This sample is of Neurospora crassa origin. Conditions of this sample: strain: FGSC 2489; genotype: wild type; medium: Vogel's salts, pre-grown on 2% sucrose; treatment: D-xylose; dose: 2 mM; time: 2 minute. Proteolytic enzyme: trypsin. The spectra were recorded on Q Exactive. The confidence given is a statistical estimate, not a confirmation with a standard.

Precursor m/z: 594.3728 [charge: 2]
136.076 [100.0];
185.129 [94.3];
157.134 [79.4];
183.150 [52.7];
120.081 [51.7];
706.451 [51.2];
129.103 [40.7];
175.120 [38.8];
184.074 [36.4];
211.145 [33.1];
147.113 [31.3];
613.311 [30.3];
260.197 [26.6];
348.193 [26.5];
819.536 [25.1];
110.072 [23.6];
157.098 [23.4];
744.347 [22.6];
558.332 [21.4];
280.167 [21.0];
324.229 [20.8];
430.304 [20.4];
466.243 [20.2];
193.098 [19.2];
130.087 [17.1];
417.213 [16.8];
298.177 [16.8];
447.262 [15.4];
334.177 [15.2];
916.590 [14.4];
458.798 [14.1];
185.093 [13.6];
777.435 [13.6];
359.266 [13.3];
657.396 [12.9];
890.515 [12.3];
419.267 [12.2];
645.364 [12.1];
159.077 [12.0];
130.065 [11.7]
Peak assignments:
147.113: y1
260.197: y2
359.266: y3
430.304: y4
706.451: y6
819.536: y7
916.590: y8
458.798: y8^2+
185.129: b2
129.103: y1-H2O
130.087: y1-NH3
157.134: a2
157.098: int(SP-CO)
159.077: int(AS)
183.150: int(PI-CO)
185.093: int(SP)
211.145: int(PI)
280.167: int(SPI-H2O)
298.177: int(SPI)
324.229: int(PIL)
334.177: int(YAV)
348.193: int(LYA)
447.262: int(LYAV)
558.332: int(PILYA)
657.396: int(PILYAV)
136.076: imm. Y
Proposed peptide: IASPILYAVLK
Reliability: confident
Lower-ranked matches: nothing close
PTMs: none; Share of listed intensity explained: 72%; Bond coverage: 8 of 10; Protein match: Serine/threonine-protein kinase TOR (NCU05608, Q7S6V7); Position in protein: 1567-1577; Taxon: Neurospora crassa; Observed mass: 1186.731 Da